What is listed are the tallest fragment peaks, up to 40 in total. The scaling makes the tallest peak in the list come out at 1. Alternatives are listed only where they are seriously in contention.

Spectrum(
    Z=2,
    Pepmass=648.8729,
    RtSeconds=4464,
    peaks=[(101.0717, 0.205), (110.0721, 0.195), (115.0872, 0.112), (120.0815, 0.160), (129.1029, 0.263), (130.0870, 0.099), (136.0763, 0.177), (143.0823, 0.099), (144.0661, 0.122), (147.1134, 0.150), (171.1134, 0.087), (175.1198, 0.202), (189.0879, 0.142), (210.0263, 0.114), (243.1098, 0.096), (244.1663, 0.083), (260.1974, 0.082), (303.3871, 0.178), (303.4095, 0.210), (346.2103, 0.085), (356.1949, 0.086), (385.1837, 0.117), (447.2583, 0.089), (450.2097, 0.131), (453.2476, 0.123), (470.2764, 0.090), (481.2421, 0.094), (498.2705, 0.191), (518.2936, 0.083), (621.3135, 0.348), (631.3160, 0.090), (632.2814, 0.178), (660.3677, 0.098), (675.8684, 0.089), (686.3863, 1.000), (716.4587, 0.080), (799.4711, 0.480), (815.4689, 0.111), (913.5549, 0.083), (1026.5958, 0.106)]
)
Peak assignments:
147.1134,y1 +K
346.2103,y4 +GAA
447.2583,y5 +T
518.2936,y6 +A
686.3863,y8 +PA
799.4711,y9 +I
1026.5958,y11 +NI
143.0823,b2 +AA
385.1837,b4 +QN
498.2705,b5 +I
129.1029,y1-H2O
130.0870,y1-NH3
481.2421,b5-NH3
115.0872,a2
470.2764,a5
243.1098,QN internal
356.1949,QNI internal
101.0717,immonium Q
Sequence: AAQNIIPAATGAAK
Est. probability: 0.99
Could also be: none in contention
Mods: none | Molecular formula: C56H97N17O18 | Calculated mass: 1295.7197 Da | Bonds covered: 9 of 13 | From protein: Glyceraldehyde-3-phosphate dehydrogenase 1 (Gapdh1, P07486) | Organism: Drosophila melanogaster | Termini: one end was not made by the enzyme | Residues whose order the peaks leave open: P7-A8, G11-A13

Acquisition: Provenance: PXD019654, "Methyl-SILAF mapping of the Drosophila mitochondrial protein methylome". The sample was sourced from Drosophila melanogaster. The digestion used trypsin. Fragment ions were generated by HCD.